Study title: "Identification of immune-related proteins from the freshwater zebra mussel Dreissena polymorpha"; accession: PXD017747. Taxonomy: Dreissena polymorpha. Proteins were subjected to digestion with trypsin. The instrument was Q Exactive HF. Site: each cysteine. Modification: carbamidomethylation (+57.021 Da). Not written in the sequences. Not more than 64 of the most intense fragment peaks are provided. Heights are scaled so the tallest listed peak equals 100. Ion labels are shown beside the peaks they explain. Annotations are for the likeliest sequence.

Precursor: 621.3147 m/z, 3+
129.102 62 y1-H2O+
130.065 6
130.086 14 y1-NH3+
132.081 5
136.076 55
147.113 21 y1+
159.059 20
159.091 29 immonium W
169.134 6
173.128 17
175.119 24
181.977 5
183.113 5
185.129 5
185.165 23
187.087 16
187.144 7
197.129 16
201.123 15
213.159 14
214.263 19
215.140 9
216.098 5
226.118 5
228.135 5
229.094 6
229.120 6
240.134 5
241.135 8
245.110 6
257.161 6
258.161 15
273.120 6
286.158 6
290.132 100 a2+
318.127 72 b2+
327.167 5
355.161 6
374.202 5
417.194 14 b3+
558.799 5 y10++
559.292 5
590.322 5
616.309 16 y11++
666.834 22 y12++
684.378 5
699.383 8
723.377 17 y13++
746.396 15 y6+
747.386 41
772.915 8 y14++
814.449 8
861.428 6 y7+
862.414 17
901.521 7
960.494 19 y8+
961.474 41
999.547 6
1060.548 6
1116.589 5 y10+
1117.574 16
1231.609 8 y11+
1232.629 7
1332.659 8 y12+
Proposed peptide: MWVLTN[+0.9840]GVVDSRPCVK
Posterior probability: 65%
Neutral mass: 1860.922 Da